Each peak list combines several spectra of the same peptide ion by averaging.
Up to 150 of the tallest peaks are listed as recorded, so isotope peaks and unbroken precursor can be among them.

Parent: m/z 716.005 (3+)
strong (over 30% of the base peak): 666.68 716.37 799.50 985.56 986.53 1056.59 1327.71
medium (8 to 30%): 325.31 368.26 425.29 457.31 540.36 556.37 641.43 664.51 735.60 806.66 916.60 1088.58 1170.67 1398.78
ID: SSAMSAAAAASALAGEGTTHMPR
Conf.: strong
PTMs: none | Calculated monoisotopic mass: 2144.9943 Da | Share of listed intensity explained: 58% | Bond coverage: 9 of 22 | Stretches of unproven order: S1-A6, S11-L13, G15-E16, G17-T18, H20-R23
Matched peaks: y4 at 540.36 | y5 at 641.43 | y7 at 799.50 | y9 at 985.56 | y10 at 1056.59 | y13 at 1327.71 | y13^2 at 664.51 | y14 at 1398.78 | y15^2 at 735.60 | y17^2 at 806.66

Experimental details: Origin (species): Zea mays. Fragmentation type: HCD. Fragment tolerance: 0.5 m/z.